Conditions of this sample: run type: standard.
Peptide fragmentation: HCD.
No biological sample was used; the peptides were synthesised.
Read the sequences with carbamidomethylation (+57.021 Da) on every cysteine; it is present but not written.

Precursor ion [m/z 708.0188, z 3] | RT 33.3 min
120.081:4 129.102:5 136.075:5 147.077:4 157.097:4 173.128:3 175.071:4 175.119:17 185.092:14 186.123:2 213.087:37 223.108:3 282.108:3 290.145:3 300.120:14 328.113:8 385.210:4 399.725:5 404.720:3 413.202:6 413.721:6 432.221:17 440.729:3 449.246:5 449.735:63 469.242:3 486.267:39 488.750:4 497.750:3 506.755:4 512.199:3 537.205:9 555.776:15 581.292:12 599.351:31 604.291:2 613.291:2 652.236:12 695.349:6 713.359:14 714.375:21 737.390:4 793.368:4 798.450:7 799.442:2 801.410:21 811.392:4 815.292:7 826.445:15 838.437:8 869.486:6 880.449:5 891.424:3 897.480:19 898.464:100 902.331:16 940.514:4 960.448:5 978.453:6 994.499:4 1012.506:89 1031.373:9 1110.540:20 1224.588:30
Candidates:
#1 SSTRPPSIADPDPSDLPVDR (confidence 99%)
Elemental formula: C89H144N26O34 | Monoisotopic mass: 2121.0338 Da | Precursor error: +0.4 ppm
Peak identities:
175.119  y1
290.145  y2
486.267  y4
599.351  y5
714.375  y6
801.410  y7
898.464  y8
449.735  y8 2+
1110.540  y10
555.776  y10 2+
613.291  y11 2+
175.071  b2
432.221  b4
713.359  b7
826.445  b8
413.721  b8 2+
897.480  b9
449.246  b9 2+
1012.506  b10
506.755  b10 2+
1224.588  b12
469.242  y4-NH3
695.349  b7-H2O
404.720  b8-H2O 2+
880.449  b9-NH3
440.729  b9-NH3 2+
994.499  b10-H2O
497.750  b10-H2O 2+
147.077  a2
798.450  a8
869.486  a9
157.097  int(PS-CO)
185.092  int(PS)
213.087  int(DP)
282.108  int(DPS-H2O)
300.120  int(DPS)
328.113  int(DPD)
413.202  int(PSDL)
512.199  int(PDPSD)
581.292  int(PPSIAD)